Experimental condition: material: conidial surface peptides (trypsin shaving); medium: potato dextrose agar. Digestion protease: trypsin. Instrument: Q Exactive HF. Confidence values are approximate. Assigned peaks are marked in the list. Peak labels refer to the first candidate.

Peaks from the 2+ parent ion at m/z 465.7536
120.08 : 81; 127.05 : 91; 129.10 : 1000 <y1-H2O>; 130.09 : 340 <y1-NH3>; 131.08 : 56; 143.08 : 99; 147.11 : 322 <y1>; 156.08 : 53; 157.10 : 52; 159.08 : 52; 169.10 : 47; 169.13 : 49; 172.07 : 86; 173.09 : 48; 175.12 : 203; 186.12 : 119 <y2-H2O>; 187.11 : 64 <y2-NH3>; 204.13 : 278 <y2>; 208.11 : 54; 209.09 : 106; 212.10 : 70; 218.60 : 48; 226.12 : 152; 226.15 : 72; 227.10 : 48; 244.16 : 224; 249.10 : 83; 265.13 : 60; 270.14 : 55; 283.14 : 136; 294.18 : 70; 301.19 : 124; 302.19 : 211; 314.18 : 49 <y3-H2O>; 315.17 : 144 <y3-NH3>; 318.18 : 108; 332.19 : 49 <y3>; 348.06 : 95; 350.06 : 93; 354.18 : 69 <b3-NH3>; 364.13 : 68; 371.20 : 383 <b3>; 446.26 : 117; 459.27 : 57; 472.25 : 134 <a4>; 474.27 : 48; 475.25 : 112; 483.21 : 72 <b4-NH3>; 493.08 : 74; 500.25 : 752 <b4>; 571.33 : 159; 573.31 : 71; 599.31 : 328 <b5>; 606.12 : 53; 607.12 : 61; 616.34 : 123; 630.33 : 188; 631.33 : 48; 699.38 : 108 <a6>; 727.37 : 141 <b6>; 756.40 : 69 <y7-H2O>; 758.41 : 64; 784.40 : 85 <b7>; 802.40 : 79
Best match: RVDEVQGK
Posterior probability: 99%
Modified residues: none; Formula: C38H67N13O14; Precursor error: -0.4 ppm; Cleavages seen: 5 of 7; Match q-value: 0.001; Cleavage: one end was not made by the enzyme; Order taken from the database: R1-D3